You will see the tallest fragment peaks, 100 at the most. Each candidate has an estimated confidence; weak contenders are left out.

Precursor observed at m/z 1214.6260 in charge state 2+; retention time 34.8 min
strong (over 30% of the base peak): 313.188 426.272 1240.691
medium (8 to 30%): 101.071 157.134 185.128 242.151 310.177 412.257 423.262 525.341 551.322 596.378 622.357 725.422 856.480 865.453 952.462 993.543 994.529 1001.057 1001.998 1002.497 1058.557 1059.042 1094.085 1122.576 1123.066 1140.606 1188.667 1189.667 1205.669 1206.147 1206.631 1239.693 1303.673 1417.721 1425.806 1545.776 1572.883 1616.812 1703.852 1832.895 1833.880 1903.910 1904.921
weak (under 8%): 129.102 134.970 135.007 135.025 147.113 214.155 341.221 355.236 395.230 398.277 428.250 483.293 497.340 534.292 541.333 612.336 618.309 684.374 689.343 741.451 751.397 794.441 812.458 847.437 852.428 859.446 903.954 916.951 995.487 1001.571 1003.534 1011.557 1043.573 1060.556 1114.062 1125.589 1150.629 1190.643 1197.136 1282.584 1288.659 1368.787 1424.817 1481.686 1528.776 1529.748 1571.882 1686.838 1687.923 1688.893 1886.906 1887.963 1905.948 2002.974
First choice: AIQIVAESAQNYFKNEAQLYK (high)
Formula: C110H170N28O34; Share of listed intensity explained: 62%; Backbone bonds with an ion: 19 of 20; Protein match: Band 7 protein:Stomatin (MMP1036, Q6LYF5); Position in protein: 217-237
Peak assignments: immonium Q (101.071); y1-H2O (129.102); y1 (147.113); a2 (157.134); b2 (185.128); internal IQ-CO (214.155); internal IQ (242.151); y2 (310.177); b3 (313.188); internal QIV (341.221); internal IQI (355.236); a4 (398.277); internal QIVA (412.257); y3 (423.262); b4 (426.272); b5 (525.341); y4-NH3 (534.292); y4 (551.322); b6 (596.378); y5 (622.357); b7 (725.422); y6 (751.397); b8-H2O (794.441); b8 (812.458); y7-H2O (847.437); y14++ (852.428); y7 (865.453); b16++ (903.954); y15++ (916.951); y16++ (952.462); y8 (993.543); b10-NH3 (994.529); y17++ (1001.998); y17++ isotope (1002.497); b10 (1011.557); y18++ (1058.557); y19-NH3++ (1114.062); y19++ (1122.576); b11 (1125.589); y9 (1140.606); b12 (1288.659); y10 (1303.673); y11 (1417.721); y12 (1545.776); y13 (1616.812); y14-NH3 (1686.838); y14 (1703.852); y15 (1832.895); y16-NH3 (1886.906); y16 (1903.910); y16 isotope (1904.921); y17 (2002.974)

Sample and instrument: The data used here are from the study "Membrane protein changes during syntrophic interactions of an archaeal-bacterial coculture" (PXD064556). Species in the dataset: Nitratidesulfovibrio vulgaris str. Hildenborough and Methanococcus maripaludis S2. Peptides were generated by digestion with trypsin. Precursors were fragmented using HCD; instrument: Orbitrap Exploris 480.